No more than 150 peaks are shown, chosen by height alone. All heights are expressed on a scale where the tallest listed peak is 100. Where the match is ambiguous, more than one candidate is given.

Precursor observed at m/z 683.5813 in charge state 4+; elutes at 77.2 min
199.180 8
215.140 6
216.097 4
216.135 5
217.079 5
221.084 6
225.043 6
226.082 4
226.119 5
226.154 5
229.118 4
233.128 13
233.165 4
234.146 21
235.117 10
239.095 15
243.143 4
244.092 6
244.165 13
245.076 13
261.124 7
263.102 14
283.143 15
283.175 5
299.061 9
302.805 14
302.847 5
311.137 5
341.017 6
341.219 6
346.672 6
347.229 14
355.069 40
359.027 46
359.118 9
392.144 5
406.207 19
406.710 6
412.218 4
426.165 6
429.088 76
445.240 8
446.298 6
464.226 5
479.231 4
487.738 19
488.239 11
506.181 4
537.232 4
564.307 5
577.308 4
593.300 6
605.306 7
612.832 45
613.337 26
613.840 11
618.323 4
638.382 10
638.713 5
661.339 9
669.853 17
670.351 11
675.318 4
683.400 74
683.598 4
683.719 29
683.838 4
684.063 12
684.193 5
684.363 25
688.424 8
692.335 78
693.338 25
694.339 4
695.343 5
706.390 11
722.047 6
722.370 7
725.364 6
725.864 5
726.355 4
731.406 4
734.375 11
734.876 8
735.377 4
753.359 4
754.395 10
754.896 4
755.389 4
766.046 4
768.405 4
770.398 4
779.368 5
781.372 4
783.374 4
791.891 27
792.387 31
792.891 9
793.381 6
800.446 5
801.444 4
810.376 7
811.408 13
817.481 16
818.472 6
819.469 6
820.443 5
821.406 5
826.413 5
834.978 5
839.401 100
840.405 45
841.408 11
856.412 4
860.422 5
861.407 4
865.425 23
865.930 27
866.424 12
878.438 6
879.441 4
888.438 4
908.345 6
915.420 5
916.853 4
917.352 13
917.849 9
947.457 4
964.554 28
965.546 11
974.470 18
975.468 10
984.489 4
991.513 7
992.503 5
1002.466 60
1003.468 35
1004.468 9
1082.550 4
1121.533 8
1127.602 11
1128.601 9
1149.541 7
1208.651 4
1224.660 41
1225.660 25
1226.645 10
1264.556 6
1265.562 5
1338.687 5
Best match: SGYRIDFYFDENPYFENKVLSK
P(correct): 0.99
Other candidates: none close
Formula: C128H179N29O38 | Precursor error: -0.2 ppm | Bonds covered: 16 of 21 | From protein: Protein SET (Set, Q9EQU5) | Protein's organism: Mus musculus | Residues whose order the peaks leave open: S1-R4, N17-K18, S21-K22
Peak identities:
mz,ion
215.140,y4-NH3 2+
216.097,internal EN-CO
216.135,y2-H2O
226.082,internal EN-H2O
229.118,internal ID
233.128,internal PY-CO
234.146,y2
243.143,internal NK
244.092,internal EN
245.076,internal DE
261.124,internal PY
263.102,internal DF
283.143,internal FY-CO
311.137,internal FY
346.672,b6 2+
347.229,y3
359.118,internal DEN
392.144,internal FDE
426.165,internal DFY
446.298,y4
464.226,b4
537.232,internal PYFE
564.307,y9 2+
577.308,b5
612.832,y10 2+
613.337,y10 2+ isotope
613.840,y10 2+ 2nd isotope
661.339,y11-NH3 2+
669.853,y11 2+
670.351,y11 2+ isotope
675.318,b6-NH3
688.424,y6
692.335,b6
693.338,b6 isotope
694.339,b6 2nd isotope
725.364,y12-H2O 2+
725.864,y12-H2O 2+ isotope
734.375,y12 2+
734.876,y12 2+ isotope
735.377,y12 2+ 2nd isotope
779.368,internal PYFENK
783.374,y13-NH3 2+
791.891,y13 2+
792.387,y13 2+ isotope
792.891,y13 2+ 2nd isotope
800.446,y7-NH3
801.444,y7-NH3 isotope
811.408,a7
817.481,y7
821.406,b7-H2O
839.401,b7
840.405,b7 isotope
841.408,b7 2nd isotope
856.412,y14-H2O 2+
865.425,y14 2+
865.930,y14 2+ isotope
866.424,y14 2+ 2nd isotope
964.554,y8
974.470,a8
975.468,a8 isotope
1002.466,b8
1003.468,b8 isotope
1004.468,b8 2nd isotope
1121.533,a9
1127.602,y9
1128.601,y9 isotope
1149.541,b9
1224.660,y10
1225.660,y10 isotope
1264.556,b10
1265.562,b10 isotope
1338.687,y11

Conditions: The sample analysed here came from Mus musculus. The peptides come from proteins digested with trypsin. Mass spectrometer: Q Exactive HF-X. Fragmentation method: HCD.